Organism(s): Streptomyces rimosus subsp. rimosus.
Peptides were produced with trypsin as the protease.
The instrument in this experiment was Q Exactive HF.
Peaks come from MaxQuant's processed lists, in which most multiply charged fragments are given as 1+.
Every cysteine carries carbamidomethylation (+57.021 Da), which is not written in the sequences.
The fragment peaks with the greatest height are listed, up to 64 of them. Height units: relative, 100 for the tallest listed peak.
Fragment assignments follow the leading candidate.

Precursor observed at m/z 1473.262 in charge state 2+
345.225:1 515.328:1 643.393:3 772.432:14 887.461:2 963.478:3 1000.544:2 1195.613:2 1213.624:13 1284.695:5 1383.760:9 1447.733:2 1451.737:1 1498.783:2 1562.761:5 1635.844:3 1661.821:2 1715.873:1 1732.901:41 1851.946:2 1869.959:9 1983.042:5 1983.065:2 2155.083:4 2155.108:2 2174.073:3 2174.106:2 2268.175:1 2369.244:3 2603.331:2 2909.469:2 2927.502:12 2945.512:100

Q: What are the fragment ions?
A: y3 +AVR (345.225) | y5 +GI (515.328) | y6 +Q (643.393) | y7 +E (772.432) | y8 +D (887.461) | y9 +L (1000.544) | y12 +GQV (1284.695) | y13 +V (1383.760) | y14 +D (1498.783) | y15 +H (1635.844) | y16 +P (1732.901) | y17 +H (1869.959) | y18 +I (1983.042) | y20 +GD (2155.083) | y21 +L (2268.175) | y22 +T (2369.244) | y24 +SF (2603.331) | b10 (963.478) | b12 +IH (1213.624) | b14 +PH (1447.733) | b15 +D (1562.761) | b16 +V (1661.821) | b21 (2174.073) | y16-NH3 (1715.873) | y17-H2O (1851.946) | b12-H2O (1195.613) | prec (2945.512)

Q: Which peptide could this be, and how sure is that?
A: GATISFTLGDIHPHDVGQVLDEQGIAVR, probability 99%

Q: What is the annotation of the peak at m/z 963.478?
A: At m/z 963.478 the ion is b10, which denotes the first 10 residues (GATISFTLGD), charge 1+.

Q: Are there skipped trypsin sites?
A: Count: 0.

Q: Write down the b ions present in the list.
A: b10, b12, b14, b15, b16 and b21.

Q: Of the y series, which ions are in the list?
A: y3, y5, y6, y7, y8, y9, y12, y13, y14, y15, y16, y17, y18, y20, y21, y22 and y24.